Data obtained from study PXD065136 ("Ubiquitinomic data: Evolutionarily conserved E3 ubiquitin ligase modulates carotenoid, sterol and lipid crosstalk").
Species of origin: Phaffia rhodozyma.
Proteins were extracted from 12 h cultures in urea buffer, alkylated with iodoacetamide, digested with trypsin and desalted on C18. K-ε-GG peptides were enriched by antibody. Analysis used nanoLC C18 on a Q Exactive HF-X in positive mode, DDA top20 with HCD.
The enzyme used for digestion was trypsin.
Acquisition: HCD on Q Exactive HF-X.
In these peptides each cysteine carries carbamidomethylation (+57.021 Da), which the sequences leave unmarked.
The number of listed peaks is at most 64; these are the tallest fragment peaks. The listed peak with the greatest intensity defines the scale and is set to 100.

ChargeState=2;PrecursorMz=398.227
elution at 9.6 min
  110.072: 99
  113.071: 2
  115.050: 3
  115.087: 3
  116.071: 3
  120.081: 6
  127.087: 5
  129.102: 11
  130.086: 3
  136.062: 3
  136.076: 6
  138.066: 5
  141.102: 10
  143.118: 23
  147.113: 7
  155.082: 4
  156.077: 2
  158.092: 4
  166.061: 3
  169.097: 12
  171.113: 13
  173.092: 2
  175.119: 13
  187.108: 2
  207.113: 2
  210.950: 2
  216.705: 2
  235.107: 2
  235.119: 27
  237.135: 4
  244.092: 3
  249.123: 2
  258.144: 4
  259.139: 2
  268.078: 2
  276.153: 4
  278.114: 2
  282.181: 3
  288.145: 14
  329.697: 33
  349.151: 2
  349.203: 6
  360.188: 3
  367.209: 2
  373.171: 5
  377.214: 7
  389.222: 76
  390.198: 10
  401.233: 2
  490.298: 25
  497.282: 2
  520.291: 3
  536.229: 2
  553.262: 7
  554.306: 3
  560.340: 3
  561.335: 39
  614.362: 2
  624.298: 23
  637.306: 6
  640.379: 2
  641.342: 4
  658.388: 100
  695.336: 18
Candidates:
#1 HPALTTR (confidence 0.99)
Calculated mass: 794.4399 Da
Intensity explained: 67%
Bond coverage: 6 of 6
From protein: Uncharacterized conserved protein (A0A0F7SRT5)
Location: 68-74
Species: Phaffia rhodozyma
Observed mass: 794.439 Da
Order not fixed by the main ion series: none
Matched peaks:
mz,ion
658.388,y6
110.072,immonium H
389.222,p-H2O++
561.335,y5
329.697,y6++
235.119,b2
490.298,y4
288.145,b3-H2O
175.119,y1
169.097,internal PA
141.102,internal PA-CO
377.214,y3
158.092,y1-NH3
282.181,internal PAL
360.188,y3-NH3
520.291,b5
640.379,y6-H2O
259.139,y2-NH3
401.233,b4-H2O